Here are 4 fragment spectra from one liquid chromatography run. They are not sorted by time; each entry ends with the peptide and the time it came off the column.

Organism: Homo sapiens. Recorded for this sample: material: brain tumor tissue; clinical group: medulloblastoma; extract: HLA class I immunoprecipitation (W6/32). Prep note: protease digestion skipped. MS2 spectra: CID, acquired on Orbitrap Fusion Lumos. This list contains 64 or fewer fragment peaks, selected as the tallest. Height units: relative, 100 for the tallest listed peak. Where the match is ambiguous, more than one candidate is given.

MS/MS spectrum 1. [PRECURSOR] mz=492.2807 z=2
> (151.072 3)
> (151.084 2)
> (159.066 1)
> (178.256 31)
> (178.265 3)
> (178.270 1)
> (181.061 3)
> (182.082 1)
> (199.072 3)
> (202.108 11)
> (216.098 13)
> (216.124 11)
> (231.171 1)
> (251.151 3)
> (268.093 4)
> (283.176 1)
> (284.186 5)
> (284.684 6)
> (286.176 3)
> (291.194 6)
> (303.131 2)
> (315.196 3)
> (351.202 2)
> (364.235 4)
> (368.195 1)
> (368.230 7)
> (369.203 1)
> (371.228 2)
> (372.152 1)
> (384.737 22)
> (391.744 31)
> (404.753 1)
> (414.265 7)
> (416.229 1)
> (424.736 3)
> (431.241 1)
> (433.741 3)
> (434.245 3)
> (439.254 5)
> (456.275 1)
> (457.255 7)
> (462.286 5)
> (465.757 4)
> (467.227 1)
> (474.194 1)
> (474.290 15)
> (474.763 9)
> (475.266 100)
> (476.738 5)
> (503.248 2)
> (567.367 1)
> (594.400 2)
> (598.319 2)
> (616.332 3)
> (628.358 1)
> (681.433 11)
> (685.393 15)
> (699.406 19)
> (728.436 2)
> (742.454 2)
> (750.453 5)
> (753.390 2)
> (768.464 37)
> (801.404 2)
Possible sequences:
* SQSSLIHLV, probability 0.99
Matched peaks: 199.072 is b2-NH3+, 216.098 is b2+, 231.171 is y2+, 303.131 is b3+, 364.235 is int(LIH), 368.195 is b7-H2O++, 368.230 is y3+, 372.152 is b4-H2O+, 384.737 is y7++, 424.736 is b8-H2O++, 433.741 is b8++, 434.245 is b8++ isotope, 503.248 is b5+, 594.400 is y5+, 598.319 is b6-H2O+, 616.332 is b6+, 681.433 is y6+, 750.453 is y7-H2O+, 753.390 is b7+, 768.464 is y7+
Eluted at 53.9 min

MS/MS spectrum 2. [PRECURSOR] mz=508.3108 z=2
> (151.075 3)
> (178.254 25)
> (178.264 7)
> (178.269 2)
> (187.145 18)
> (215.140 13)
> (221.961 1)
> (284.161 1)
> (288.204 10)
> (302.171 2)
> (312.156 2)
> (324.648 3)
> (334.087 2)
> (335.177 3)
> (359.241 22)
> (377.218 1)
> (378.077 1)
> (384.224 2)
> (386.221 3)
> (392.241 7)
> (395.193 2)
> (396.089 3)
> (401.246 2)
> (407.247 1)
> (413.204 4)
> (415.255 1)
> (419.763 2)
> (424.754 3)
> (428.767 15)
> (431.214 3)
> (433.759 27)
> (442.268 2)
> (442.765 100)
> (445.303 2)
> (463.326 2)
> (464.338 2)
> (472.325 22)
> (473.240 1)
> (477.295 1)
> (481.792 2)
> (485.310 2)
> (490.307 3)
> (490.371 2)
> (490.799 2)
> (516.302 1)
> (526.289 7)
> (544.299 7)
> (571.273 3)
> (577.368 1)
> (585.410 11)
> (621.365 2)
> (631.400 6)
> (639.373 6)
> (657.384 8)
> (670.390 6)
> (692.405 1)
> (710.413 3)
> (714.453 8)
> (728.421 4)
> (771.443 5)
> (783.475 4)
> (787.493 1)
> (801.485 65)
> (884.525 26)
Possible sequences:
* TLSELLARL, probability 0.99
Matched peaks: 187.145 is a2+, 215.140 is b2+, 284.161 is b3-H2O+, 288.204 is y2+, 302.171 is b3+, 359.241 is y3+, 392.241 is y7-H2O++, 401.246 is y7++, 413.204 is b4-H2O+, 431.214 is b4+, 433.759 is b8-H2O++, 442.765 is b8++, 472.325 is y4+, 516.302 is a5+, 526.289 is b5-H2O+, 544.299 is b5+, 585.410 is y5+, 639.373 is b6-H2O+, 657.384 is b6+, 710.413 is b7-H2O+, 714.453 is y6+, 728.421 is b7+, 783.475 is y7-H2O+, 801.485 is y7+, 884.525 is b8+
Eluted at 76.1 min

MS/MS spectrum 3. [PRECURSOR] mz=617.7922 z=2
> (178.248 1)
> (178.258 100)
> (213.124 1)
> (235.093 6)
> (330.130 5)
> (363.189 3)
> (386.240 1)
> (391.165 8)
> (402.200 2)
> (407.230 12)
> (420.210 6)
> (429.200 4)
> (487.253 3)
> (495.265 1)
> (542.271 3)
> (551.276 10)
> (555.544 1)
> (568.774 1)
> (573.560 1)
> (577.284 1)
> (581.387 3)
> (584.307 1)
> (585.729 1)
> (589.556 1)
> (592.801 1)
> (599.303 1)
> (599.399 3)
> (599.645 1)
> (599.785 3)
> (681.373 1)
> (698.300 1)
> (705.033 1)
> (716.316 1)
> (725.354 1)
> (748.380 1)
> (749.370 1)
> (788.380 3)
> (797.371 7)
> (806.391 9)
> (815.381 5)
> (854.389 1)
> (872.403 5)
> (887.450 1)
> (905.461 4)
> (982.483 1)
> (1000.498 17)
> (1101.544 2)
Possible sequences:
* DDVVGETVGKTD, probability 0.99
Matched peaks: 235.093 is y2+, 330.130 is b3+, 363.189 is y3+, 386.240 is int(TVGK), 402.200 is y4-H2O+, 420.210 is y4+, 429.200 is b4+, 542.271 is b11-H2O++, 551.276 is b11++, 698.300 is b7-H2O+, 716.316 is b7+, 749.370 is y7+, 788.380 is y8-H2O+, 797.371 is b8-H2O+, 806.391 is y8+, 815.381 is b8+, 854.389 is b9-H2O+, 872.403 is b9+, 887.450 is y9-H2O+, 905.461 is y9+, 982.483 is b10-H2O+, 1000.498 is b10+, 1101.544 is b11+
Eluted at 37.1 min

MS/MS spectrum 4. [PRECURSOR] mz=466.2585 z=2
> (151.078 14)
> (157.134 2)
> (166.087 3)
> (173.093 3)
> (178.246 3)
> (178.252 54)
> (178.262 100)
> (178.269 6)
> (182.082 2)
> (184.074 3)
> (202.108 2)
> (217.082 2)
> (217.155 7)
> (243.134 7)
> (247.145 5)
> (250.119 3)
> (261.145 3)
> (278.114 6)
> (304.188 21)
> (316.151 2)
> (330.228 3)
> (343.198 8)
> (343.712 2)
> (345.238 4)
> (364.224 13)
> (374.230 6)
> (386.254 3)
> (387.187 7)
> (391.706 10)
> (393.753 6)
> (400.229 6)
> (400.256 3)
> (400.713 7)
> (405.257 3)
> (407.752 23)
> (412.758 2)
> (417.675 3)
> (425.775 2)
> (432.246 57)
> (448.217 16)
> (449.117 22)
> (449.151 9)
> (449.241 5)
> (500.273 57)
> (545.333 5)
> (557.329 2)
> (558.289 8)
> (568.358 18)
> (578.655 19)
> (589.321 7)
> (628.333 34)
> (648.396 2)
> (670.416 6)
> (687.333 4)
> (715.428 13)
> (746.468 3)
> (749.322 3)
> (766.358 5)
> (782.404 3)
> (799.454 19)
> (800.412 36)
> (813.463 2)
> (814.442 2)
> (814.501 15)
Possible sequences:
* SEVALQTAL, probability 0.99
Matched peaks: 217.082 is b2+, 304.188 is y3+, 316.151 is b3+, 387.187 is b4+, 432.246 is y4+, 500.273 is b5+, 545.333 is y5+, 628.333 is b6+, 782.404 is b8-H2O+, 800.412 is b8+
Probable second peptide in the scan: GLATSQELL (2+, m/z 466.26): 343.198 is b4+, 374.230 is y3+, 558.289 is b6+, 589.321 is y5+, 687.333 is b7+
Eluted at 57.4 min